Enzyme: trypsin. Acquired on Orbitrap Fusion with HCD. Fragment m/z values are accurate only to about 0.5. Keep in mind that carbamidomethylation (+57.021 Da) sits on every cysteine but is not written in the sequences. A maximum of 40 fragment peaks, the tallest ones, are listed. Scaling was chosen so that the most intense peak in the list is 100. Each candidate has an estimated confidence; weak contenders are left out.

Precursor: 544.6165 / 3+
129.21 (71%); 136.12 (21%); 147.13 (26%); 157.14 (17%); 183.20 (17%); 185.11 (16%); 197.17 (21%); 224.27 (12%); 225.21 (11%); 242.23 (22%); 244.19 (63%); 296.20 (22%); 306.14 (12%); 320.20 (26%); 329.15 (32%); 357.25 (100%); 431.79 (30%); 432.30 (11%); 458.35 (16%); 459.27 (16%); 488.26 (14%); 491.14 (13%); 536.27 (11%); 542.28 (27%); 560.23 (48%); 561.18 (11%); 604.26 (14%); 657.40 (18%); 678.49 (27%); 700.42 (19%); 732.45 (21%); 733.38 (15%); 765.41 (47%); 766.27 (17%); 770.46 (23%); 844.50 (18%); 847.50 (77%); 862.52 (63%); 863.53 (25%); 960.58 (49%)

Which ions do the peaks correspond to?
129.21 (y1-18), 136.12 (imm. Y), 147.13 (y1), 242.23 (y2-18), 296.20 (b3), 329.15 (b6(2+)), 357.25 (y3), 431.79 (y8(2+)), 458.35 (y4), 459.27 (b4), 488.26 (y9(2+)), 542.28 (b5-18), 560.23 (b5), 561.18 (b5 13C), 657.40 (b6), 678.49 (y6), 765.41 (y7), 766.27 (y7 13C), 770.46 (b7), 844.50 (y8-18), 862.52 (y8), 863.53 (y8 13C)

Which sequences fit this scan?
TGHYTPIPSGYTPLK
ID confidence: 0.99

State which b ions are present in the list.
b3, b4, b5, b6 and b7.